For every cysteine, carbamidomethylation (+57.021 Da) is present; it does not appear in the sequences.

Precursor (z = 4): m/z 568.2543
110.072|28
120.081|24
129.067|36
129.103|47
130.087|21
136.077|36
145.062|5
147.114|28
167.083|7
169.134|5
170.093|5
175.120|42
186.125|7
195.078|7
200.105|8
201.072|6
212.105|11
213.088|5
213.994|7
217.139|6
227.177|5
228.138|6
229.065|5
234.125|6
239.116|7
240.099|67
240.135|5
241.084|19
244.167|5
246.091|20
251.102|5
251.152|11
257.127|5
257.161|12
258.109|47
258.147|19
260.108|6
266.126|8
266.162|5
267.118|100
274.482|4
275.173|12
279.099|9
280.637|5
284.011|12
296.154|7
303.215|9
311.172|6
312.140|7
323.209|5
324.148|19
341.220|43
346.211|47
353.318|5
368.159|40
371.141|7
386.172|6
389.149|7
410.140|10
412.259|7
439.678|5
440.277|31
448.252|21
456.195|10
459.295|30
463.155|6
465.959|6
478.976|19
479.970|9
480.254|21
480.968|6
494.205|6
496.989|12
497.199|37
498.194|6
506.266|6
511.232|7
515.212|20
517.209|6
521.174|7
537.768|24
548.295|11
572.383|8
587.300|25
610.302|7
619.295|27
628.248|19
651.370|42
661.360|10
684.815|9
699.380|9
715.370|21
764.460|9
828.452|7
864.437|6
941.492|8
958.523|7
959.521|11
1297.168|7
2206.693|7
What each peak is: 175.120 is y1 +R | 303.215 is y2 +K | 440.277 is y3 +H | 715.370 is y5 +M(ox)Q | 828.452 is y6 +I | 480.254 is y7 2+ +M | 537.768 is y8 2+ +D | 619.295 is y9 2+ +Y | 684.815 is y10 2+ +M | 258.109 is b2 +EQ | 386.172 is b3 +Q | 515.212 is b4 +E | 651.370 is y5-CH4SO | 764.460 is y6-CH4SO | 448.252 is y7-CH4SO 2+ | 587.300 is y9-CH4SO 2+ | 610.302 is y9-H2O 2+ | 240.099 is b2-H2O | 241.084 is b2-NH3 | 368.159 is b3-H2O | 497.199 is b4-H2O | 498.194 is b4-NH3 | 628.248 is b5-H2O | 371.141 is QEM-H2O internal | 389.149 is QEM internal | 410.140 is MYD internal | 517.209 is QQEM internal | 110.072 is Imm-H | 136.077 is Imm-Y
ID: EQQEMQQMYDMIM(ox)QHKR, probability 95%
Formula: C92H148N28O31S4 | Error: +5.8 ppm | Explained intensity: 43% | Measured neutral mass: 2268.988 Da | Stretches of unproven order: E1-Q2, M5-Q7, M13-Q14

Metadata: Organism: Homo sapiens. Digested with trypsin. Fragmentation mode: HCD.